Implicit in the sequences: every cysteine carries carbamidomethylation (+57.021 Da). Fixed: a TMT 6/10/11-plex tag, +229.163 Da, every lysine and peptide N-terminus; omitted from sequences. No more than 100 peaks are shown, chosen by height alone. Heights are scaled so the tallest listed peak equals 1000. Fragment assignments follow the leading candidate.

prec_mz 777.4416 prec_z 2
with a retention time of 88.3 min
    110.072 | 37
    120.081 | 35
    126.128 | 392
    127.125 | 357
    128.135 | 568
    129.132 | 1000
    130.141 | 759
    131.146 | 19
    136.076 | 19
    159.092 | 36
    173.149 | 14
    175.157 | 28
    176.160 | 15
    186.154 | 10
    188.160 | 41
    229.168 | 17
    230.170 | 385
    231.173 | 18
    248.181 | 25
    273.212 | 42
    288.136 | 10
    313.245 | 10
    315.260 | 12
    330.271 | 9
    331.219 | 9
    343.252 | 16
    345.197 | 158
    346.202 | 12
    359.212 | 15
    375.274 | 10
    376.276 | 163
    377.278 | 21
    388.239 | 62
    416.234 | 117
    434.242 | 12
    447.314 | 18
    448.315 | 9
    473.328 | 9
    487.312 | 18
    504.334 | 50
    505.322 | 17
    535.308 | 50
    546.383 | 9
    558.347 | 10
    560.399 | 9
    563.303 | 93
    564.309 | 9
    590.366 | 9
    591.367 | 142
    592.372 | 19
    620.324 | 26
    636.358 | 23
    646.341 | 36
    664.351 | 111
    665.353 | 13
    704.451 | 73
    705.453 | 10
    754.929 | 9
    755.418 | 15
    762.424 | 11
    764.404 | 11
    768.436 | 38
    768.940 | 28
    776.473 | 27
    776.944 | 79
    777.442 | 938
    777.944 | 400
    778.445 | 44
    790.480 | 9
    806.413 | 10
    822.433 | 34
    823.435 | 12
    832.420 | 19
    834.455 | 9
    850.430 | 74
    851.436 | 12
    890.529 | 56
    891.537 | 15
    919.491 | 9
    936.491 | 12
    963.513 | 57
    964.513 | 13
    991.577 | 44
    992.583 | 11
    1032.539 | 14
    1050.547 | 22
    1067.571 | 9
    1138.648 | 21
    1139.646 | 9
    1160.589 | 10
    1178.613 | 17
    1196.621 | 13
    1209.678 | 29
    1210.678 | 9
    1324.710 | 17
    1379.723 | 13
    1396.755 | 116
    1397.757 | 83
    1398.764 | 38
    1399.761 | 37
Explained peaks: imm. F at 120.081 | reporter at 126.128 | reporter at 127.125 | reporter at 128.135 | reporter at 129.132 | reporter at 130.141 | reporter at 131.146 | imm. W at 159.092 | whole tag at 230.170 | whole tag iso1 at 231.173 | internal TW at 288.136 | b1+ at 345.197 | b1+ iso1 at 346.202 | y1+ at 376.276 | y1+ iso1 at 377.278 | a2+ at 388.239 | b2+ at 416.234 | y2-NH3+ at 487.312 | y2+ at 504.334 | a3+ at 535.308 | b3+ at 563.303 | b3+ iso1 at 564.309 | y3+ at 591.367 | y3+ iso1 at 592.372 | a4+ at 636.358 | b4-H2O+ at 646.341 | b4+ at 664.351 | b4+ iso1 at 665.353 | y4+ at 704.451 | y4+ iso1 at 705.453 | precursor-H2O++ at 768.436 | precursor-H2O++ iso1 at 768.940 | precursor++ at 777.442 | precursor++ iso1 at 777.944 | precursor++ iso2 at 778.445 | a5+ at 822.433 | a5+ iso1 at 823.435 | b5-H2O+ at 832.420 | b5+ at 850.430 | b5+ iso1 at 851.436 | y5+ at 890.529 | y5+ iso1 at 891.537 | b6+ at 963.513 | b6+ iso1 at 964.513 | y6+ at 991.577 | y6+ iso1 at 992.583 | b7-H2O+ at 1032.539 | b7+ at 1050.547 | y7+ at 1138.648 | y7+ iso1 at 1139.646 | b8-H2O+ at 1160.589 | b8+ at 1178.613 | y8+ at 1209.678 | y8+ iso1 at 1210.678
Rank 1: DAFTWLSQK
Certainty: 0.99
Explained intensity: 87%; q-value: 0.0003; Organism: Felis catus; Observed mass: 1552.869 Da

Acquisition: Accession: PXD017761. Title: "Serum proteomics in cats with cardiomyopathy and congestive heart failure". The sample material stems from Felis catus. The study looks for serum protein biomarkers of feline primary cardiomyopathy with congestive heart failure. Serum from cats with cardiomyopathy and congestive heart failure, cats with asymptomatic cardiomyopathy and healthy cats was compared by TMT-based quantitative proteomics. Each run is a TMT sixplex pool of five samples plus a pooled internal standard. Experimental condition: material: serum. Peptides were produced with trypsin as the protease. MS/MS acquired on Q Exactive.